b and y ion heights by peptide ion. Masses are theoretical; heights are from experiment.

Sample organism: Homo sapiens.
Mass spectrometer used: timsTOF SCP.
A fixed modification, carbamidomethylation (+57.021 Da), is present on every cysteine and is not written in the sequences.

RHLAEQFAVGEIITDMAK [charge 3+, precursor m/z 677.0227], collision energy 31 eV
(368.20,76) [b6++]
(478.29,61) [b4]
(565.27,76) [y5]
(678.35,98) [y6]
(735.39,100) [b6]
(882.46,51) [b7]
(977.50,42) [y9]
(1076.57,24) [y10]

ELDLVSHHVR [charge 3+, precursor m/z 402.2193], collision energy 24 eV
(274.19,52) [y2]
(318.17,72) [y5++]
(367.71,65) [y6++]
(411.25,66) [y3]
(424.25,65) [y7++]
(481.76,25) [y8++]
(548.31,36) [y4]
(635.34,100) [y5]
(734.41,47) [y6]

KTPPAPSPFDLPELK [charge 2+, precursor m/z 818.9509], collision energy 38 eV
(486.29,74) [y4]
(495.29,43) [b5]
(599.38,64) [y5]
(679.38,8) [b7]
(714.40,41) [y6]
(1038.53,75) [b10]
(1142.61,10) [y10]
(1310.70,100) [y12]